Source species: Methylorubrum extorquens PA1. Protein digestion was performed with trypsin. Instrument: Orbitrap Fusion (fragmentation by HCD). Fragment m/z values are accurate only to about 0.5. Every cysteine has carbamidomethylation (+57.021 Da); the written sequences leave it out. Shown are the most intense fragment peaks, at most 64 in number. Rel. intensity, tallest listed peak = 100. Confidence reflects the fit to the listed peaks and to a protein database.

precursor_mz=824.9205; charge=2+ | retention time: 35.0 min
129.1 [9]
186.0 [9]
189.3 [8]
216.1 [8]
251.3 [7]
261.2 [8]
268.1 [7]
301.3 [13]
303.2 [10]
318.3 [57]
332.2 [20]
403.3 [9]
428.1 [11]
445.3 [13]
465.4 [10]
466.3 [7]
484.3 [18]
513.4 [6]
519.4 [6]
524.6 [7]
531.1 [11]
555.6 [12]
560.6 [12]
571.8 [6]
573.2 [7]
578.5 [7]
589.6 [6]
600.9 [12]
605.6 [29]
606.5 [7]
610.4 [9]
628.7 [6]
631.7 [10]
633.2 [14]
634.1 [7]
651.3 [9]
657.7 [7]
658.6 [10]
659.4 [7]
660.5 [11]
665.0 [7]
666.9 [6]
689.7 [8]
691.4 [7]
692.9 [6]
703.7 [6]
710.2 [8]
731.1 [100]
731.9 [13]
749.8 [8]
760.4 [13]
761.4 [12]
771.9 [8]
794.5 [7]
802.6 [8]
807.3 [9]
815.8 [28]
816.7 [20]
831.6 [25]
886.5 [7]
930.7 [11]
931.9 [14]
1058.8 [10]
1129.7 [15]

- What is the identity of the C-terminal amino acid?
  Lysine, symbol K.

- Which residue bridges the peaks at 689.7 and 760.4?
  Here the gap is 70.7, a match for alanine (A) with its residue mass of 71.0.

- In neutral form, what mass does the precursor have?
  Subtract 1.00728 from the m/z and multiply the result by 2: 1647.826 Da.

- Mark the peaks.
  303.2: y2
445.3: y4
560.6: y5
689.7: y6
760.4: y7
831.6: y8
930.7: y9
1058.8: y10
1129.7: y11
600.9: y12++
731.1: y14++
189.3: b2
268.1: b3-H2O
691.4: a7

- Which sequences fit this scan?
  STPYAAQVAAEDAARK
Confidence in the match: near certain